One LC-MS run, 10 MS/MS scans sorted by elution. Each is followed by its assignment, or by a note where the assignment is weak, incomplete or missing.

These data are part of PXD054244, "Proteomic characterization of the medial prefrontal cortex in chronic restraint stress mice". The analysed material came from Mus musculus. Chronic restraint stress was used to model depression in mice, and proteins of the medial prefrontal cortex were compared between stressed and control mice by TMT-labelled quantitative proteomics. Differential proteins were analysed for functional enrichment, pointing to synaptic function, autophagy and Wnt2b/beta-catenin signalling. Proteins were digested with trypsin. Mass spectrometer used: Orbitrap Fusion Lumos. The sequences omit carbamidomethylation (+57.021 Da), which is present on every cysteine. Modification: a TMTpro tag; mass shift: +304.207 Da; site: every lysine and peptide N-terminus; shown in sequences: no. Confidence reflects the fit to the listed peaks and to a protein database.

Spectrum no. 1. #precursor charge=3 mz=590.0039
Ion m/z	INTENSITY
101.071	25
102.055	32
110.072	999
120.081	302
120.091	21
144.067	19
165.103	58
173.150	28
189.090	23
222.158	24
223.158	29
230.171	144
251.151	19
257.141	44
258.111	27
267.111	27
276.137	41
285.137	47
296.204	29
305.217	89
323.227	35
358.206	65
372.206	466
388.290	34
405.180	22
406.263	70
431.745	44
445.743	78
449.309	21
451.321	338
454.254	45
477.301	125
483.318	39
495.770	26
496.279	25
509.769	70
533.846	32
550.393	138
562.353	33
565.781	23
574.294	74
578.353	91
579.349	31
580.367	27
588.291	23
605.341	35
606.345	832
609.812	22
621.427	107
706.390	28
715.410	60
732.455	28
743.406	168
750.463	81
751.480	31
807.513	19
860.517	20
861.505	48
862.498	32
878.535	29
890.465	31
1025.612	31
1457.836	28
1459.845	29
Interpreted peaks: 451.32 = y1 +K; 550.39 = y2 +V; 621.43 = y3 +A; 750.46 = y4 +E; 878.54 = y5 +Q; 1025.61 = y6 +F; 406.26 = b1 +T; 477.30 = b2 +A; 606.35 = b3 +E; 743.41 = b4 +H; 372.21 = b4^2; 890.47 = b5 +F; 445.74 = b5^2; 509.77 = b6^2 +Q; 574.29 = b7^2 +E; 609.81 = b8^2 +A; 732.46 = y4-H2O; 860.52 = y5-H2O; 861.51 = y5-NH3; 565.78 = b7-NH3^2; 449.31 = a2; 578.35 = a3; 715.41 = a4; 257.14 = HF-CO internal; 258.11 = QE internal; 267.11 = EH internal; 276.14 = FQ internal; 285.14 = HF internal; 405.18 = FQE internal; 101.07 = Q immonium; 102.06 = E immonium; 110.07 = H immonium; 120.08 = F immonium; 305.22 = intact tag
First choice: TAEHFQEAVK
Assignment confidence: 0.99
Mods: only the fixed ones; Precursor error: +4.9 ppm; From protein: 45 kDa calcium-binding protein (Sdf4, Q61112)

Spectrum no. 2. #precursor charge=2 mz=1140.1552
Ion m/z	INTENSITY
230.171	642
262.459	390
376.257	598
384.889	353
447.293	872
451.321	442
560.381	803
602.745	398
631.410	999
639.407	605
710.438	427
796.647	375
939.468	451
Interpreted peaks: 451.32 = y1 +K; 639.41 = y3 +ST; 710.44 = y4 +A; 376.26 = b1 +A; 447.29 = b2 +A; 560.38 = b3 +L; 631.41 = b4 +A
First choice: AALAHSEIATTQAASTK
Assignment confidence: 0.90
Mods: only the fixed ones; Precursor error: +7.9 ppm; From protein: Plectin (Plec, Q9QXS1)

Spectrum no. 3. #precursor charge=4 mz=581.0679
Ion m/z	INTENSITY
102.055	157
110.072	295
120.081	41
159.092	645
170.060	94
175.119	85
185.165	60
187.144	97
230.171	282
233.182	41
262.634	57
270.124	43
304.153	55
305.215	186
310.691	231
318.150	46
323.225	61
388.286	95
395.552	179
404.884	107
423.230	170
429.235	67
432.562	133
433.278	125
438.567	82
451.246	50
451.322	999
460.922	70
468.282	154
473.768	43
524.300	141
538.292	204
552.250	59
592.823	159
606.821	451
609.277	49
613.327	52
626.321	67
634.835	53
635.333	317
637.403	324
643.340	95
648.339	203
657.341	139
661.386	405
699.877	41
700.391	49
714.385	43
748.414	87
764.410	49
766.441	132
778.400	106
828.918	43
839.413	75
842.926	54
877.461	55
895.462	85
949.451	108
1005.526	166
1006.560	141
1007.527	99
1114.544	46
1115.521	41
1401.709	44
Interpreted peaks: 451.32 = y1 +K; 637.40 = y2 +W; 766.44 = y3 +E; 433.28 = b1 +Q; 661.39 = b3 +LD; 473.77 = b5^2 +ER; 538.29 = b6^2 +E; 606.82 = b7^2 +H; 404.88 = b7^3; 657.34 = b8^2 +T; 438.57 = b8^3; 778.40 = b10^2 +IE; 842.93 = b11^2 +E; 310.69 = y2-NH3^2; 877.46 = y4-H2O; 648.34 = b8-H2O^2; 102.06 = E immonium; 110.07 = H immonium; 159.09 = W immonium; 305.22 = intact tag
First choice: QLDEREHTIEEWK
Assignment confidence: 0.99
Mods: only the fixed ones; Precursor error: +5.0 ppm

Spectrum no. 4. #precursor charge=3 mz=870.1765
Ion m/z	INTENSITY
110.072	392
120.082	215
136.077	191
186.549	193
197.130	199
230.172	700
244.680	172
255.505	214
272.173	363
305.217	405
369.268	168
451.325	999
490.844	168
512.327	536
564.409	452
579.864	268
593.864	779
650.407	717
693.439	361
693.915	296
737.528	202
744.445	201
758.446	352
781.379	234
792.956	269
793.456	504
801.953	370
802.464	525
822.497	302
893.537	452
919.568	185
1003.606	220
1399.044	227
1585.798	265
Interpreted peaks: 451.33 = y1 +K; 564.41 = y2 +I; 822.50 = y4 +EE; 893.54 = y5 +A; 737.53 = b1 +K; 369.27 = b1^2; 512.33 = b4^2 +ASQ; 593.86 = b5^2 +Y; 650.41 = b6^2 +L; 693.92 = b7^2 +S; 758.45 = b8^2 +E; 801.95 = b9^2 +S; 792.96 = b9-H2O^2; 136.08 = Y immonium; 305.22 = intact tag; 793.46 = b9-H2O^2+i
First choice: KASQYLSESIAEEIK
Assignment confidence: 0.99
Mods: only the fixed ones; Precursor error: +5.2 ppm; From protein: Ankyrin repeat domain-containing protein SOWAHC (Sowahc, Q8C0J6)

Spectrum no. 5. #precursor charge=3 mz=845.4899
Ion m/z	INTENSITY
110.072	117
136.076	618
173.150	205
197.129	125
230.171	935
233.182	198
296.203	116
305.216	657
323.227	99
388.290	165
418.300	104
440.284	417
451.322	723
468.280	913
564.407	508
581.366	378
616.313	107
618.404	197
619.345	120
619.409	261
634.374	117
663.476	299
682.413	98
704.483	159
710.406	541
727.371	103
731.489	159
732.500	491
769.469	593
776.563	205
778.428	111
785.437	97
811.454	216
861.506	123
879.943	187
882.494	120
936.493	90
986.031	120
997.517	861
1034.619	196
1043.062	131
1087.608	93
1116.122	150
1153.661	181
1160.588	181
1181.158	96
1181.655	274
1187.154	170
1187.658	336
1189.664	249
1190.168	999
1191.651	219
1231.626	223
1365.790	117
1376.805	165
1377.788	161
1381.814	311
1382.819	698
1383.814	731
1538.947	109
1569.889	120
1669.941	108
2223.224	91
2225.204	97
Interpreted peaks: 451.32 = y1 +K; 564.41 = y2 +L; 663.48 = y3 +V; 776.56 = y4 +I; 769.47 = y10^2; 468.28 = b1 +Y; 581.37 = b2 +L; 710.41 = b3 +E; 811.45 = b4 +T; 882.49 = b5 +A; 997.52 = b6 +D; 1160.59 = b7 +Y; 1231.63 = b8 +A; 879.94 = b12^2; 936.49 = b13^2 +I; 986.03 = b14^2 +V; 440.28 = a1; 682.41 = a3; 136.08 = Y immonium; 305.22 = intact tag
First choice: YLETADYAIREEIVLK
Assignment confidence: 0.99
Mods: only the fixed ones; Precursor error: +7.5 ppm; From protein: AP-2 complex subunit alpha-1 (Ap2a1, P17426)

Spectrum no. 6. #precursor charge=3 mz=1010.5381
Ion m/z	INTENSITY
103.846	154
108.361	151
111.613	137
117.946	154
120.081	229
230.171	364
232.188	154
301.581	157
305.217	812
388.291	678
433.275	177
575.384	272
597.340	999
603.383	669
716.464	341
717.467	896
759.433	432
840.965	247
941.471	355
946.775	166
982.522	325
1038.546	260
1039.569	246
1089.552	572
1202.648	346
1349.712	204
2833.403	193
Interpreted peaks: 1089.55 = y12; 1202.65 = y13 +I; 1349.71 = y14 +F; 597.34 = b5^2; 759.43 = b8^2 +PLN; 840.97 = b9^2 +Y; 120.08 = F immonium; 305.22 = intact tag
First choice: EKPDDPLNYFIGGCAGGLTLGAR
Assignment confidence: 0.60
Other candidates: other 0.40

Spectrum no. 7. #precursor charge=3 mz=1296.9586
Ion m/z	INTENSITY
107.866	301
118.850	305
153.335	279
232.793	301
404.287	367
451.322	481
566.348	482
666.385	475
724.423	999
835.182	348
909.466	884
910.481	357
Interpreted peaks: 451.32 = y1 +K; 566.35 = y2 +D; 724.42 = y4 +SA; 404.29 = b1 +V; 666.39 = b3 +FD; 909.47 = b6 +AGD
First choice: VFDAGDYSLLCSGPSENGQTWTGGDFVSADK
Assignment confidence: 0.60
Other candidates: other 0.40

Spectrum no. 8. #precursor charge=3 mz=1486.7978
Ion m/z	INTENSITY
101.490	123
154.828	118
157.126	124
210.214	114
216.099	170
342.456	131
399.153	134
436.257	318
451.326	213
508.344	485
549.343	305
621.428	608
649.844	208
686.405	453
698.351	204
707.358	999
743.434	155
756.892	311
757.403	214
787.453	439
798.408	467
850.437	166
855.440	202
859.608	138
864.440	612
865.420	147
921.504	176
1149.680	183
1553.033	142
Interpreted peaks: 451.33 = y1 +K; 508.34 = y2 +G; 621.43 = y3 +L; 1149.68 = y8; 436.26 = b1 +M; 549.34 = b2 +I; 686.41 = b3 +H; 787.45 = b4 +T; 649.84 = b9^2; 707.36 = b10^2 +D; 756.89 = b11^2 +V; 864.44 = b13^2 +TN; 698.35 = b10-H2O^2; 798.41 = b12-H2O^2; 855.44 = b13-H2O^2; 216.10 = TN internal; 399.15 = PDAD internal
First choice: MIHTPDADLDVTNILQADEPTTLATNTLDLNSVLGK
Assignment confidence: 0.90
Mods: only the fixed ones; Precursor error: +4.9 ppm; From protein: Aminoacyl tRNA synthase complex-interacting multifunctional protein 2 (Aimp2, Q8R010)

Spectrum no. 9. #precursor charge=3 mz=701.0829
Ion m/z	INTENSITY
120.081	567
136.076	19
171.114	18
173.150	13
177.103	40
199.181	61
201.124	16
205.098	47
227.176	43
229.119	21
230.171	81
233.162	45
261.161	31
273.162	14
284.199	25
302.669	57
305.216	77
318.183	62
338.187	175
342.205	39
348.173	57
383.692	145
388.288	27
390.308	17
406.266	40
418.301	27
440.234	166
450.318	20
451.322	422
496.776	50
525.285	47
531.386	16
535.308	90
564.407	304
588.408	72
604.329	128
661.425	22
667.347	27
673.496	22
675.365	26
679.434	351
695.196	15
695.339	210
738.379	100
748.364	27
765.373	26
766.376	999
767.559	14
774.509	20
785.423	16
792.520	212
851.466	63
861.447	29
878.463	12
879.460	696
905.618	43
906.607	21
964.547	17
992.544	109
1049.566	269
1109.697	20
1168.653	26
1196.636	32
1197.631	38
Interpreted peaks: 451.32 = y1 +K; 564.41 = y2 +L; 679.43 = y3 +D; 792.52 = y4 +L; 1109.70 = y7 +GFL; 406.27 = b1 +T; 535.31 = b2 +E; 695.34 = b3 +C; 766.38 = b4 +A; 879.46 = b5 +L; 992.54 = b6 +L; 1049.57 = b7 +G; 1196.64 = b8 +F; 661.43 = y3-H2O; 774.51 = y4-H2O; 748.36 = b4-H2O; 861.45 = b5-H2O; 667.35 = a3; 738.38 = a4; 851.47 = a5; 964.55 = a6; 171.11 = LG internal; 177.10 = GF-CO internal; 199.18 = LL-CO internal; 201.12 = LD-CO internal; 205.10 = GF internal; 227.18 = LL internal; 229.12 = LD internal; 261.16 = FL internal; 284.20 = LLG internal; 318.18 = LGF internal; 342.21 = LLD internal; 120.08 = F immonium; 305.22 = intact tag; 1197.63 = b8+i
First choice: TECALLGFLLDLK
Assignment confidence: 0.99
Mods: only the fixed ones; Precursor error: +5.6 ppm; From protein: Plasma membrane calcium-transporting ATPase 1 (Atp2b1, G5E829)

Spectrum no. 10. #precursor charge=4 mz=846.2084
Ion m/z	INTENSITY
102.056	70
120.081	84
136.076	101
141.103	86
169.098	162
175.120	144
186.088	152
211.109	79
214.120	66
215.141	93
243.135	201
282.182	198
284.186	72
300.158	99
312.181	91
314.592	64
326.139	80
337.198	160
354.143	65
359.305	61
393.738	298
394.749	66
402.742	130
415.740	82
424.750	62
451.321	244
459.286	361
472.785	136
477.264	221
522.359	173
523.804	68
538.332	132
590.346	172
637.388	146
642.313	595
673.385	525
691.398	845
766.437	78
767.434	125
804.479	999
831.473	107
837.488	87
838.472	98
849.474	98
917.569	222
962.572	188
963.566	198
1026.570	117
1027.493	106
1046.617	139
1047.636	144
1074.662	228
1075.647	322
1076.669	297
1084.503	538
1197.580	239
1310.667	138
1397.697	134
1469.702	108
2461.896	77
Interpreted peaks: 175.12 = y1 +R; 312.18 = y2 +H; 642.31 = y5 +GCI; 1027.49 = y10; 1084.50 = y11 +G; 1197.58 = y12 +L; 1310.67 = y13 +L; 1397.70 = y14 +S; 477.26 = b2 +GD; 590.35 = b3 +I; 691.40 = b4 +T; 804.48 = b5 +L; 917.57 = b6 +L; 1046.62 = b7 +E; 673.39 = b4-H2O; 186.09 = NA internal; 214.12 = VN internal; 215.14 = IT internal; 243.14 = LE internal; 300.16 = DAI internal; 102.06 = E immonium
First choice: GDITLLEVDAIVNAANASLLGGGGVDGCIHR
Assignment confidence: 0.90
Mods: only the fixed ones; Precursor error: +10.7 ppm; From protein: ADP-ribose glycohydrolase MACROD2 (Macrod2, Q3UYG8)